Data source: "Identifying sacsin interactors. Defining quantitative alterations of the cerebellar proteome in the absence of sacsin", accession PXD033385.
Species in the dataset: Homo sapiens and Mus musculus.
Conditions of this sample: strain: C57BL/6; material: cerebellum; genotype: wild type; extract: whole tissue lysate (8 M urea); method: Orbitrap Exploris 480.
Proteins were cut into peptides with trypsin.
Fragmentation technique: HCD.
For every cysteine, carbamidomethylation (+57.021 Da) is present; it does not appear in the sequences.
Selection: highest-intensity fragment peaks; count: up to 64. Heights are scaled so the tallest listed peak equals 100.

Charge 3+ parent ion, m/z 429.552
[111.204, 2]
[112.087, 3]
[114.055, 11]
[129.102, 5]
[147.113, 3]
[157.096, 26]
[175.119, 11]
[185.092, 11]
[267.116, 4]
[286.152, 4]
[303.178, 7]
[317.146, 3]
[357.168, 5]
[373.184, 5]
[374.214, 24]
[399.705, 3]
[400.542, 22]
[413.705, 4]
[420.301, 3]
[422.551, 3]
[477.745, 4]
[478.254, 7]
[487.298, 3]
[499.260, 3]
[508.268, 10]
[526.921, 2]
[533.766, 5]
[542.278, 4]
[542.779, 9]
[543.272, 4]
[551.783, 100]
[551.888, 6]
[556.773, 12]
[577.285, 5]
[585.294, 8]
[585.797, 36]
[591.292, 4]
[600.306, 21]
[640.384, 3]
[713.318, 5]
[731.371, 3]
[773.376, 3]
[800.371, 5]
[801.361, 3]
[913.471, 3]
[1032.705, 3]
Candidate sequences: {"SPSQRDEIAGAR": "99%"}
Modifications: none | Share of listed intensity explained: 65% | Backbone bonds with an ion: 8 of 11 | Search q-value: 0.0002 | Species: Mus musculus
Fragment ions:
- 112.087: imm. R-NH3
- 157.096: a2
- 175.119: y1
- 185.092: b2
- 286.152: y3-NH3
- 303.178: y3
- 374.214: y4
- 400.542: y11+++
- 487.298: y5
- 499.260: y9-H2O++
- 508.268: y9++
- 542.779: y10-H2O++
- 543.272: y10-NH3++
- 551.783: y10++
- 556.773: b11++
- 600.306: y11++
- 713.318: PSQRDE internal
- 731.371: y7